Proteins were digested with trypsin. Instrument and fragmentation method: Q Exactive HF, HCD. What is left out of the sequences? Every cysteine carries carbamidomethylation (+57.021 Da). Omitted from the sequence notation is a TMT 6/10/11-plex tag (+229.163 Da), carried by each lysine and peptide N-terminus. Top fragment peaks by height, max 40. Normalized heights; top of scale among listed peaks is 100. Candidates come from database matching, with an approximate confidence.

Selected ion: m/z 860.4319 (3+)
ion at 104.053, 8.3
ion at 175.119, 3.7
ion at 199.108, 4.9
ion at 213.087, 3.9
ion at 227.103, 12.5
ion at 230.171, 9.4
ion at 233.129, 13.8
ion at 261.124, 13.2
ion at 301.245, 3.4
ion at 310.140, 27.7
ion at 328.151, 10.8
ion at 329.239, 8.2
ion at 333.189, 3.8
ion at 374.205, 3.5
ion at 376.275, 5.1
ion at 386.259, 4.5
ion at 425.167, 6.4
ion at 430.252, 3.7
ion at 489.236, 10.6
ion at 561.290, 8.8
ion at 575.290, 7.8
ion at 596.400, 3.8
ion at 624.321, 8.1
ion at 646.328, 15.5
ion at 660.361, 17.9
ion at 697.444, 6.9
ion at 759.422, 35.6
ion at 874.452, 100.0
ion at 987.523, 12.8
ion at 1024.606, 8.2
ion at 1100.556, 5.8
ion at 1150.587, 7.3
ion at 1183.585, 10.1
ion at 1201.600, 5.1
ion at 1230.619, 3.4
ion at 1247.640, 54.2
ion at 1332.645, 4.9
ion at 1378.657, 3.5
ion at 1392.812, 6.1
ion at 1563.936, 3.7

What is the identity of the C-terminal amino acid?
Residue: arginine (R).

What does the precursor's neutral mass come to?
2578.274 Da [(m/z − 1.00728) × 3].

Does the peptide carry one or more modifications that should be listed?
No, there is none to report.

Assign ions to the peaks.
104.05,immonium M
175.12,y1
199.11,int PE-CO
213.09,int DP
227.10,int PE
230.17,intact tag
233.13,int PY-CO
261.12,int PY
310.14,int PET-H2O
328.15,int PET
333.19,y3
374.21,int PYL
430.25,b2
489.24,int PYLD
561.29,b3
575.29,y5
624.32,y11²⁺
646.33,y6
660.36,b4
759.42,b5
874.45,b6
987.52,y9
1100.56,b8
1150.59,y10
1183.59,b9-H2O
1201.60,b9
1230.62,y11-NH3
1247.64,y11
1332.65,b10

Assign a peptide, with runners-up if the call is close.
AEMVVDPETMPYLDIANQTGR
Posterior probability: 0.99

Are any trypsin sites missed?
There are none.

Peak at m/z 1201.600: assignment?
Peak at m/z 1201.600, assigned b9: the first 9 residues (AEMVVDPET), charge 1+.

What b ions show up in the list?
b2, b3, b4, b5, b6, b8, b9 and b10.